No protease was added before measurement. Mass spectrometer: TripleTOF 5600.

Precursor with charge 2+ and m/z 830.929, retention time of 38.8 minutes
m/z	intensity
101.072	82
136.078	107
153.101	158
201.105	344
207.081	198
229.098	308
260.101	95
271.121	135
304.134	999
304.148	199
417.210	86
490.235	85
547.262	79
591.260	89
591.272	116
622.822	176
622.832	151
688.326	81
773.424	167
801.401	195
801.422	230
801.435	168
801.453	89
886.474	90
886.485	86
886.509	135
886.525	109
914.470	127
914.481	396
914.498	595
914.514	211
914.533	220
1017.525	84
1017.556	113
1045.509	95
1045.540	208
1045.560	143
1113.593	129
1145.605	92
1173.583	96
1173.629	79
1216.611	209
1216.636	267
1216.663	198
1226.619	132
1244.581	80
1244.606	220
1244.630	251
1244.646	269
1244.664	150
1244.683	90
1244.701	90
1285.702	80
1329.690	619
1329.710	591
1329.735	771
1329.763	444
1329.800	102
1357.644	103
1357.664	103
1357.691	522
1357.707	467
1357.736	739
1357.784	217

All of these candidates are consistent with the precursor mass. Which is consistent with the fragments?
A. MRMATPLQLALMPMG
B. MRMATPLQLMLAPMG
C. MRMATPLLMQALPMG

Candidate C, MRMATPLLMQALPMG.

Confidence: almost certain
What each peak is: {"304.134": "y3", "914.498": "b8", "1329.710": "a12", "1357.707": "b12", "1216.636": "a11", "1244.630": "b11", "1045.540": "b9", "207.081": "y2", "801.401": "b7", "622.822": "b11(2+)", "773.424": "a7", "886.509": "a8", "271.121": "b2-NH3", "1226.619": "b11-H2O", "591.272": "b5", "1173.583": "b10", "1145.605": "a10", "417.210": "y4", "490.235": "b4", "101.072": "Imm-Q", "688.326": "b6"}